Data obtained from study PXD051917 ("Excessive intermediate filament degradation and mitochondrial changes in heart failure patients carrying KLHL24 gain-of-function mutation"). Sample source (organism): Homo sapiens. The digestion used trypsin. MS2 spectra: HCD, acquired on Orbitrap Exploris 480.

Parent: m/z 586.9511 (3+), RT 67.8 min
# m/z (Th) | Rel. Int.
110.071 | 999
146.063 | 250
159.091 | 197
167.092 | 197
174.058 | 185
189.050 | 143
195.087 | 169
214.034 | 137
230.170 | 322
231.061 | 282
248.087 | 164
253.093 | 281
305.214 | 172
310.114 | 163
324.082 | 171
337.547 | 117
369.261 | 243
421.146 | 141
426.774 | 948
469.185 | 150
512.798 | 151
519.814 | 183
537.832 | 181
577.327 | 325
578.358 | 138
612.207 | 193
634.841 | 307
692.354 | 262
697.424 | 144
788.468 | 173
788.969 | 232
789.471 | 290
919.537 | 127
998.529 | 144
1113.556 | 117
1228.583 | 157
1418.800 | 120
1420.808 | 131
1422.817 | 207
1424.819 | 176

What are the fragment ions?
y2 = 248.087; b1^2 = 369.261; b2^2 = 426.774; b3^2 = 519.814; b4^2 = 577.327; b5^2 = 634.841; b6^2 = 692.354; y2-17 = 231.061; immonium W = 159.091; whole tag = 305.214

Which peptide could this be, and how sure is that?
(tmtpro)-K(tmtpro)DWDDDQND
Est. probability: 0.99
Other contenders: n/a

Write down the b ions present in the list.
b1, b2, b3, b4, b5 and b6.

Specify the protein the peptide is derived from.
T-complex protein 1 subunit theta (CCT8, P50990), residues 540 to 548.